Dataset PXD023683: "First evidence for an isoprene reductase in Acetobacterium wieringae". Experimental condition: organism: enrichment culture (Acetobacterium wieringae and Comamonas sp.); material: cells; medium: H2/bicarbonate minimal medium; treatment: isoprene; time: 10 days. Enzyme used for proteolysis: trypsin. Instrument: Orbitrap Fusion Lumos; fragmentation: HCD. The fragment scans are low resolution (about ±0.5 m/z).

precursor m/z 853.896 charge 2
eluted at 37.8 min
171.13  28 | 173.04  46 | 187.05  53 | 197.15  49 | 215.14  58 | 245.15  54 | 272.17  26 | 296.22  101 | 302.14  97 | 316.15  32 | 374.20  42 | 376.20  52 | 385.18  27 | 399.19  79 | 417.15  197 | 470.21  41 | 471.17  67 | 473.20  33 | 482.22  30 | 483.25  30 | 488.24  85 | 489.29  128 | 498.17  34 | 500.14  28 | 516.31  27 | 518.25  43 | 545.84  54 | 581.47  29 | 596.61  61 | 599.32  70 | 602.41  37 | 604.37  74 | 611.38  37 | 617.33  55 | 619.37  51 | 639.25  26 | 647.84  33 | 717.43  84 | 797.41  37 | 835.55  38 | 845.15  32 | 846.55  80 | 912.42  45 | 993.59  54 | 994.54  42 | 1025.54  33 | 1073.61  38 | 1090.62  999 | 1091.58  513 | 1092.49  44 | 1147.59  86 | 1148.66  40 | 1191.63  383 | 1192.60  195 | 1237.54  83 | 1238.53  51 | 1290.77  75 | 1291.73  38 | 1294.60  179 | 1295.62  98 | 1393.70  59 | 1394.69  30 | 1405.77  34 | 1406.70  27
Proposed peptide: DGEDVTPFELDLSNR
Confidence in the match: 99%
Could also be: none
Modified residues: none; Bonds covered: 11 of 14; Observed mass: 1705.777 Da; Residues the ladder does not order: D1-G2, S13-R15
Fragment ions: b(2) 173.04 | y(2)-NH3 272.17 | b(3) 302.14 | y(3) 376.20 | b(4)-H2O 399.19 | b(4) 417.15 | a(5) 488.24 | y(4) 489.29 | b(5)-H2O 498.17 | b(5) 516.31 | y(9)^2 545.84 | b(6)-H2O 599.32 | y(5) 604.37 | b(6) 617.33 | y(6) 717.43 | p-H2O^2 845.15 | y(7) 846.55 | y(8) 993.59 | y(8) iso1 994.54 | y(9)-NH3 1073.61 | y(9) 1090.62 | y(9) iso1 1091.58 | y(10) 1191.63 | y(10) iso1 1192.60 | y(11) 1290.77 | y(11) iso1 1291.73 | y(12) 1405.77 | y(12) iso1 1406.70